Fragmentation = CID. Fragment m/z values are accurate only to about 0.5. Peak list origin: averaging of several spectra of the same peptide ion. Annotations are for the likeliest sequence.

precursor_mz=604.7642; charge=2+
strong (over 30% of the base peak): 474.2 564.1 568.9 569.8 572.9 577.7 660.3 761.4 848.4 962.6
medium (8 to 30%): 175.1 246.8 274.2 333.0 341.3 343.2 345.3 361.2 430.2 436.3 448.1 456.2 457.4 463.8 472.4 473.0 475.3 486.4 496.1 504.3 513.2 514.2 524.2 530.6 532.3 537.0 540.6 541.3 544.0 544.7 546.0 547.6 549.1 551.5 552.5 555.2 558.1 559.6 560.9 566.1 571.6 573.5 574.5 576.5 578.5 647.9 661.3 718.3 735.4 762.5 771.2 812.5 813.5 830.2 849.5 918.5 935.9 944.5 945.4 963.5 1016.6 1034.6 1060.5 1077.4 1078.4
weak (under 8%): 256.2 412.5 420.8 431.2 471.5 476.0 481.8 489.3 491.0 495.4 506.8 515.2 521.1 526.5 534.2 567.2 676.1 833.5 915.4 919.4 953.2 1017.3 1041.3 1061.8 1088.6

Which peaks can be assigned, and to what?
175.1 -> y(1) +R, 274.2 -> y(2) +V, 345.3 -> y(3) +A, 474.2 -> y(4) +E, 660.3 -> y(6) +AD, 761.4 -> y(7) +T, 848.4 -> y(8) +S, 962.6 -> y(9) +N, 481.8 -> y(9)^2, 1077.4 -> y(10) +D, 361.2 -> b(3) +MDN, 448.1 -> b(4) +S, 549.1 -> b(5) +T, 735.4 -> b(7) +AD, 1034.6 -> b(10) +EAV, 256.2 -> y(2)-18, 1060.5 -> y(10)-17, 343.2 -> b(3)-18, 430.2 -> b(4)-18, 718.3 -> b(7)-17, 1017.3 -> b(10)-17, 333.0 -> a(3), 475.3 -> y(4) isotope, 661.3 -> y(6) isotope, 762.5 -> y(7) isotope, 849.5 -> y(8) isotope, 963.5 -> y(9) isotope, 1078.4 -> y(10) isotope

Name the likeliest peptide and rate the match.
MDNSTADEAVR, probability 99%

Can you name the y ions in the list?
y1, y2, y3, y4, y6, y7, y8, y9 and y10.